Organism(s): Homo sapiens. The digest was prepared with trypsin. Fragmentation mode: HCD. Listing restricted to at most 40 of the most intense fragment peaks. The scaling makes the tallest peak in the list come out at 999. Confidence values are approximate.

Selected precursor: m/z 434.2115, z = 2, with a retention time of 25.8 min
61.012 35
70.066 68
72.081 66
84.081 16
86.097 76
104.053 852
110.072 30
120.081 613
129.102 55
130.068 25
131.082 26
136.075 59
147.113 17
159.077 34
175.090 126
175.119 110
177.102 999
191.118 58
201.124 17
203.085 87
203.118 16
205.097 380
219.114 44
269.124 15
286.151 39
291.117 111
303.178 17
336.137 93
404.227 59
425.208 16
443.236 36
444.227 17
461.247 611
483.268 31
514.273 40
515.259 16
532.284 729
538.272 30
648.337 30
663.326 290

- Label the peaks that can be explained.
  y1 +R at 175.119 | y2 +Q at 303.178 | y3 +T at 404.227 | y4 +G at 461.247 | y5 +A at 532.284 | y6 +M at 663.326 | b2 +GF at 205.097 | b3 +M at 336.137 | y2-NH3 at 286.151 | y4-H2O at 443.236 | y5-H2O at 514.273 | y5-NH3 at 515.259 | a2 at 177.102 | precursor-H2O 2+ at 425.208 | int. GT-CO at 131.082 | int. GT at 159.077 | int. MA-CO at 175.090 | int. MA at 203.085 | immonium M at 104.053 | immonium F at 120.081

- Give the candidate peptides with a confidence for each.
  GFMAGTQR
Confidence in the match: almost certain, 99%

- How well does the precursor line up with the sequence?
  Expected m/z 434.2107; deviation +1.8 ppm.